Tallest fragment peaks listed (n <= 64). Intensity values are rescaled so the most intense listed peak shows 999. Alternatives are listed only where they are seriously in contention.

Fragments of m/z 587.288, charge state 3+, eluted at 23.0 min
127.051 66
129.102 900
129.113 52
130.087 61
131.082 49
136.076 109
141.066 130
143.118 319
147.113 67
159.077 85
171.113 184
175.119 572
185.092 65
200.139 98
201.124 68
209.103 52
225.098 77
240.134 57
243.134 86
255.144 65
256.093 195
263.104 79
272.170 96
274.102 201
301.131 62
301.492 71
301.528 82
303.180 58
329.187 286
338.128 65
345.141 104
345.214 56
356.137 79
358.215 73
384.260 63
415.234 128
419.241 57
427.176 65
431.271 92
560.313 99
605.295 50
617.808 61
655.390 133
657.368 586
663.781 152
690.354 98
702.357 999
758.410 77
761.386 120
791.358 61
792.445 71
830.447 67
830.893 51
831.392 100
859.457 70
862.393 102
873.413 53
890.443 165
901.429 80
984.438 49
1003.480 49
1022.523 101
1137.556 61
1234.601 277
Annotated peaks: 175.12 (y1) | 431.27 (y3) | 560.31 (y4) | 657.37 (y5) | 329.19 (y5²⁺) | 758.41 (y6) | 859.46 (y7) | 1022.52 (y8) | 1137.56 (y9) | 1234.60 (y10) | 617.81 (y10²⁺) | 830.89 (y14²⁺) | 171.11 (b2) | 605.30 (b6-H2O) | 984.44 (b9-H2O) | 143.12 (a2) | 338.13 (int(MSH-H2O)) | 356.14 (int(MSH)) | 427.18 (int(AMSH)) | 129.11 (imm. R) | 136.08 (imm. Y) | 831.39 (y14²⁺ M+1)
Call: VAMSHPDYTTPEQKR (confidence 0.99)
Modifications: none | Elemental formula: C75H118N22O25S | Share of listed intensity explained: 39% | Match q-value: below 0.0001 | Protein's organism: Streptomyces peucetius | Measured neutral mass: 1758.842 Da | Order taken from the database: M3-H5, Q13-K14

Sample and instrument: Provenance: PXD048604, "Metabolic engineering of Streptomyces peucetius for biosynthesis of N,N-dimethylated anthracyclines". This sample is of Streptomyces peucetius subsp. caesius origin. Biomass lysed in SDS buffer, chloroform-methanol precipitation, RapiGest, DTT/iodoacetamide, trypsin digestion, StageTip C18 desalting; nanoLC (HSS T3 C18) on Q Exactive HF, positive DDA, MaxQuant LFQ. The peptides come from proteins digested with trypsin. MS2 spectra: HCD, acquired on Q Exactive HF.